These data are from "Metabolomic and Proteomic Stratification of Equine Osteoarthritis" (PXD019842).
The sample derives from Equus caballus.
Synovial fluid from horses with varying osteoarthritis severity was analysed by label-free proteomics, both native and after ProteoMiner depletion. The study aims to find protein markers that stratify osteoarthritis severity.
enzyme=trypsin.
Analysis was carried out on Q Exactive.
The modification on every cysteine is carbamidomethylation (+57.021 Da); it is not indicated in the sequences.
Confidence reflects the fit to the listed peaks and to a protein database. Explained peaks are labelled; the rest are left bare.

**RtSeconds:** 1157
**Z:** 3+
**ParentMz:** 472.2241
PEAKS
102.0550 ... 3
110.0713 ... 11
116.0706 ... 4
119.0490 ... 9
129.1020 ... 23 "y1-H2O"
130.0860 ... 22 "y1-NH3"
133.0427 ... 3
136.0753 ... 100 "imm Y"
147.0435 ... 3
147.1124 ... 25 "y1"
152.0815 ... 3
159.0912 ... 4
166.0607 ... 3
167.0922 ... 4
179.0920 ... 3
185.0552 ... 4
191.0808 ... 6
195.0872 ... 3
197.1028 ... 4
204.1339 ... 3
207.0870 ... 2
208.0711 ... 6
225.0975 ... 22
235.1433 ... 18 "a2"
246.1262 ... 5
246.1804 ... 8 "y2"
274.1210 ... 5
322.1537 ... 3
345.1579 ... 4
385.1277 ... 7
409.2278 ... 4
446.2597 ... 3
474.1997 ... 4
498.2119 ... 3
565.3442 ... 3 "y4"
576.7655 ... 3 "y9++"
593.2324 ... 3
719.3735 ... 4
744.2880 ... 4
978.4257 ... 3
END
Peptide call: YVDDNQDRYVK
Posterior probability: 0.90
Mods: none; Formula: C61H91N17O22; Bonds covered: 4 of 10; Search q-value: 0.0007; Neutral mass: 1413.650 Da
Likely co-fragmented peptide: SHCIAEVK/2 at m/z 472.24, with b2 225.0975, b3 385.1277, y4 446.2597, b4 498.2119, y6 719.3735